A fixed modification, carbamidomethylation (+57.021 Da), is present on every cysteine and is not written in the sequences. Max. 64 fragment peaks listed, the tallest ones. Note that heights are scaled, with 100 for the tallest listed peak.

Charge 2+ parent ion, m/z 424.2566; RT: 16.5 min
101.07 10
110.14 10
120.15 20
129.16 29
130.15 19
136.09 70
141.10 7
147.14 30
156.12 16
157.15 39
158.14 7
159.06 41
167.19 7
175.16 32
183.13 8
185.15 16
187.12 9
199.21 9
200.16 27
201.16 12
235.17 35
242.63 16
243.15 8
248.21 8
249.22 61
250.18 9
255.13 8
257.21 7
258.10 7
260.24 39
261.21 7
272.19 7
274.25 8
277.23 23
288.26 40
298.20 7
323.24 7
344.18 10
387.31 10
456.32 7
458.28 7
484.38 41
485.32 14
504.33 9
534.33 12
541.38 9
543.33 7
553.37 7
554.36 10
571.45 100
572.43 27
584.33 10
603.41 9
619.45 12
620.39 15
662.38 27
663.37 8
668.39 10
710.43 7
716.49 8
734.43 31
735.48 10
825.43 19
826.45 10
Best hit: LYSPIVR (confident, 99%)
PTMs: none; Precursor error: +2.7 ppm; Share of listed intensity explained: 43%; From protein: Uncharacterized protein (Nmar_1419, A9A3Q3); Protein positions: 96-102; Protein's organism: Nitrosopumilus maritimus; Neutral mass: 846.499 Da; Residues whose order the peaks leave open: none
Marked peaks:
136.09	Y immonium
157.15	y1-H2O+
175.16	y1+
249.22	a2+
257.21	y2-NH3+
274.25	y2+
277.23	b2+
387.31	y3+
484.38	y4+
485.32	y4+ isotope
553.37	y5-H2O+
554.36	y5-NH3+
571.45	y5+
572.43	y5+ isotope
716.49	y6-H2O+
734.43	y6+
735.48	y6+ isotope

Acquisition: Taxon: Nitrosopumilus maritimus SCM1. Experimental condition: strain: SCM1; material: whole cells; medium: trace metal clean medium with 1 mM ammonia. Protease: trypsin. The instrument was Orbitrap Fusion. MS2 resolution: low (0.5 m/z tolerance).